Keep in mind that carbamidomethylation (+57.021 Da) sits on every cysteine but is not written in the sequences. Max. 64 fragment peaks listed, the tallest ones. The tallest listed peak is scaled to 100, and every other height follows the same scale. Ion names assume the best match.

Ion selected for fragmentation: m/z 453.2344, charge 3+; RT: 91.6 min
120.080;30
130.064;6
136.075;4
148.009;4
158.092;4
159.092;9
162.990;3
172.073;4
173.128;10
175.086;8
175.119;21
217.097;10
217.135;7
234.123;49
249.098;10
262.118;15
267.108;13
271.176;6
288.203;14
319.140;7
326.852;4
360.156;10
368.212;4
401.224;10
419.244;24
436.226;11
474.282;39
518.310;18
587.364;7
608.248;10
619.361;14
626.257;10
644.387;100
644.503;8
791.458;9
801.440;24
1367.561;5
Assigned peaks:
175.119: y1
288.203: y2
419.244: y3
518.310: y4
619.361: y5
267.108: b2
626.257: b5
158.092: y1-NH3
271.176: y2-NH3
249.098: b2-H2O
608.248: b5-H2O
360.156: int PFD
120.080: imm. F
Proposed peptide: EHPFDITVMIR, high, 99%
Modifications: none | Precursor mass error: -3.4 ppm | Matched intensity: 34% | Taxon: Homo sapiens | Order taken from the database: E1-H2, P3-D5
Likely co-fragmented peptide: NFGIWLR, 2+, precursor 453.25. Ions: b2 262.118, b3 319.140, y3 474.282, y4 587.364, y5 644.387, y6 791.458

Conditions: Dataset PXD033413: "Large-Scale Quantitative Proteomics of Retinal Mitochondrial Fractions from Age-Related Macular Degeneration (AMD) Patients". organism=Homo sapiens. Experimental condition: material: retinal pigment epithelium, organelle-enriched fraction; clinical group: no AMD (Minnesota Grading System stage 1). Peptides were generated by digestion with trypsin. The peptides were measured on Orbitrap Fusion Lumos.